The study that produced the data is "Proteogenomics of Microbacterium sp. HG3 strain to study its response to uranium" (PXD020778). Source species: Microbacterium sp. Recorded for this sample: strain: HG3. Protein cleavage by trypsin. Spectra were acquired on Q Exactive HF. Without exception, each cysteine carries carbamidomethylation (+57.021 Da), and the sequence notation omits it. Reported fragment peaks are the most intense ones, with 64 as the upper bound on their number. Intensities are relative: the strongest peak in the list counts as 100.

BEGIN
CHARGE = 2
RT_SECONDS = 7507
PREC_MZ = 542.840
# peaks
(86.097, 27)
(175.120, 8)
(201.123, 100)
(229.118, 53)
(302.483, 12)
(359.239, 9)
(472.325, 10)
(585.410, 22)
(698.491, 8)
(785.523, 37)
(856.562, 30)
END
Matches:
1) DLASLILALR 0.99
Modifications: none
Chemical formula: C49H89N13O14
Calculated mass: 1083.6652 Da
Backbone bonds with an ion: 7 of 9
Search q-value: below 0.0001
Precursor neutral mass: 1083.665 Da
Order not fixed by the main ion series: D1-L2, A8-L9
Labelled peaks: immonium L/I = 86.10, y(1) = 175.12, a(2) = 201.12, b(2) = 229.12, y(3) = 359.24, y(4) = 472.33, y(5) = 585.41, y(6) = 698.49, y(7) = 785.52, y(8) = 856.56